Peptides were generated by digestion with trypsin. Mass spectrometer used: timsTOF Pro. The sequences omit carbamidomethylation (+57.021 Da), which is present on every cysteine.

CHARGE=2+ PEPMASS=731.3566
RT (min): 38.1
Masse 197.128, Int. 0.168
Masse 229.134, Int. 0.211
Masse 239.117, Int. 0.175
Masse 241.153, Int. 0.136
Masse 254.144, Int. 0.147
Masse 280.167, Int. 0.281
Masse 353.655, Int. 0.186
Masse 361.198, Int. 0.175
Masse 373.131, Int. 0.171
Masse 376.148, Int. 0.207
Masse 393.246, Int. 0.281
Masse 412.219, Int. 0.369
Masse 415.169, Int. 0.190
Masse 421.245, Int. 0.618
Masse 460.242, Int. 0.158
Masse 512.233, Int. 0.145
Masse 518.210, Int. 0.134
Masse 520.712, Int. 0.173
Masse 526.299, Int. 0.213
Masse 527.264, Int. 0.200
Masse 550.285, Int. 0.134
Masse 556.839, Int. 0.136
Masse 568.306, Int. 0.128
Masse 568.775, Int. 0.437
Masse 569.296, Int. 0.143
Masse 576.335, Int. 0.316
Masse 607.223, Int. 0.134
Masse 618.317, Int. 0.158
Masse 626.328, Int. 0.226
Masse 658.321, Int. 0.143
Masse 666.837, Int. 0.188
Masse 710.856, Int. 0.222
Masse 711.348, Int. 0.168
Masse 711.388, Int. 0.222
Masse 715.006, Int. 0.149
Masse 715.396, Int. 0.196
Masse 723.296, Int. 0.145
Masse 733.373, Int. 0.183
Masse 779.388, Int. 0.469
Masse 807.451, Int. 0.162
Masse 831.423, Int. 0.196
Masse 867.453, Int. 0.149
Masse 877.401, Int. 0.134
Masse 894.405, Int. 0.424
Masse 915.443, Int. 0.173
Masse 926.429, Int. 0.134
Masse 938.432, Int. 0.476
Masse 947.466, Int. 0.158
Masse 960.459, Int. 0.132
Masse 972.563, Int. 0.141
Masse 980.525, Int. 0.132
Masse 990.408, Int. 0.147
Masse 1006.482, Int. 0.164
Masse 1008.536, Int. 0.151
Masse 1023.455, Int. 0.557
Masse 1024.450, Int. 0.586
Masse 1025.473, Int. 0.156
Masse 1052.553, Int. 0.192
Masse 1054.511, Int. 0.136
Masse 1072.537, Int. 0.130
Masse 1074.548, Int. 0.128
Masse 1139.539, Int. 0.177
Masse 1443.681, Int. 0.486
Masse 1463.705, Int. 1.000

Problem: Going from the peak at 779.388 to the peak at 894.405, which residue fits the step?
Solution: They sit 115.017 apart, and that matches aspartate (D) (residue mass 115.027).

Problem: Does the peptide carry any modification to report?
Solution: Yes (oxidation on M8).

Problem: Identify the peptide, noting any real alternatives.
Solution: EPVLEDGM[+15.9949]LTWR
Probability correct: 0.99
Also possible: n/a

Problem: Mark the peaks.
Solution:
421.245 b4-H2O
1024.450 y8 isotope
1023.455 y8
779.388 y6
568.775 y9++
894.405 y7
666.837 y11++
361.198 y2
618.317 y10++
512.233 y8++
658.321 y11-NH3++
550.285 b5-H2O
1072.537 y9-CH4SO
568.306 b5

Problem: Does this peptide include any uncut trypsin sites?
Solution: No.

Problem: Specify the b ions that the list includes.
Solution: b5.